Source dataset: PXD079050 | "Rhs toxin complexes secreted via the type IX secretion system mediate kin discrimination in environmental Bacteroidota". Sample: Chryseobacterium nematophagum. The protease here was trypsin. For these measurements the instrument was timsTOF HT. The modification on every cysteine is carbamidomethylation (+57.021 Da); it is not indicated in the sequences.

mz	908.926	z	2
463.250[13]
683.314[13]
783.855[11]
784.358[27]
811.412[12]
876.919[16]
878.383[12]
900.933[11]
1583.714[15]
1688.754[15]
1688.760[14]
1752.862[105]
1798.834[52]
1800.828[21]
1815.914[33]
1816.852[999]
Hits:
* HLGM[Oxidation]IDKQGNEDTQSK [0.90]
Chemical formula: C73H121N23O29S
Calculated mass: 1815.8421 Da
Explained intensity: 79%
Bond coverage: 6 of 15
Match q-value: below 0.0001
What each peak is:
463.250[13] [y4]
683.314[13] [b6]
783.855[11] [y14^2+]
784.358[27] [unknown]
811.412[12] [b7]
876.919[16] [unknown]
878.383[12] [y8]
900.933[11] [unknown]
1583.714[15] [b14]
1688.754[15] [unknown]
1688.760[14] [unknown]
1752.862[105] [unknown]
1798.834[52] [unknown]
1800.828[21] [unknown]
1815.914[33] [unknown]
1816.852[999] [precursor]